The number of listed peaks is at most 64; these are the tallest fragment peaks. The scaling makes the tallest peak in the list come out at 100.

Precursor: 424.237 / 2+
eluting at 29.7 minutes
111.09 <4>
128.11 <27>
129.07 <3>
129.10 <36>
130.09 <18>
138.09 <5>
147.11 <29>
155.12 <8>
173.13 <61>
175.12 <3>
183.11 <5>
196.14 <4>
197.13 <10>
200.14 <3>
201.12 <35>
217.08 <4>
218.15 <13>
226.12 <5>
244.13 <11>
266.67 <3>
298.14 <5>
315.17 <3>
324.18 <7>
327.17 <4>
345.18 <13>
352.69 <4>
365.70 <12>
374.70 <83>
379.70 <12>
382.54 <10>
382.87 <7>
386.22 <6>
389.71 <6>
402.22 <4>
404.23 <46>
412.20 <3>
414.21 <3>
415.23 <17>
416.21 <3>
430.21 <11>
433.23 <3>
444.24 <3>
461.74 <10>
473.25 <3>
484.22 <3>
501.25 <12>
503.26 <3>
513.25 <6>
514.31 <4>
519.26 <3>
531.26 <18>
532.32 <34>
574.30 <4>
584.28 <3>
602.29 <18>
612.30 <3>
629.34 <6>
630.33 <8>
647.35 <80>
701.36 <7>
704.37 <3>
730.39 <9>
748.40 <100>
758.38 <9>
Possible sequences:
- VTDKWAK (near certain, 99%)
Elemental formula: C39H62N10O11
Monoisotopic mass: 846.4600 Da
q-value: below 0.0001
Observed mass: 846.459 Da
What each peak is:
111.09 <4> ?
128.11 <27> ?
129.07 <3> ?
129.10 <36> y_1-H2O
130.09 <18> y_1-NH3
138.09 <5> ?
147.11 <29> y_1
155.12 <8> ?
173.13 <61> a_2
175.12 <3> ?
183.11 <5> b_2-H2O
196.14 <4> ?
197.13 <10> ?
200.14 <3> y_2-H2O
201.12 <35> b_2
217.08 <4> internal TD
218.15 <13> y_2
226.12 <5> ?
244.13 <11> internal DK
266.67 <3> y_4^2
298.14 <5> b_3-H2O
315.17 <3> y_5-H2O^2
324.18 <7> y_5^2
327.17 <4> internal TDK-H2O
345.18 <13> internal TDK
352.69 <4> ?
365.70 <12> y_6-H2O^2
374.70 <83> y_6^2
379.70 <12> ?
382.54 <10> ?
382.87 <7> ?
386.22 <6> y_3-H2O
389.71 <6> ?
402.22 <4> ?
404.23 <46> y_3
412.20 <3> ?
414.21 <3> ?
415.23 <17> p-H2O^2
416.21 <3> ?
430.21 <11> internal DKW
433.23 <3> ?
444.24 <3> b_4
461.74 <10> ?
473.25 <3> ?
484.22 <3> ?
501.25 <12> internal DKWA
503.26 <3> ?
513.25 <6> ?
514.31 <4> y_4-H2O
519.26 <3> ?
531.26 <18> internal TDKW
532.32 <34> y_4
574.30 <4> ?
584.28 <3> ?
602.29 <18> ?
612.30 <3> ?
629.34 <6> y_5-H2O
630.33 <8> b_5
647.35 <80> y_5
701.36 <7> b_6
704.37 <3> ?
730.39 <9> y_6-H2O
748.40 <100> y_6
758.38 <9> ?

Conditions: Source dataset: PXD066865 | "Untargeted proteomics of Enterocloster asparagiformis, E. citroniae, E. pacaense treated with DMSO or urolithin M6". The sample: material: cell lysate; treatment: vehicle (DMSO); time: 4 h. The proteins were cleaved with trypsin. Instrument for these spectra: Orbitrap Fusion.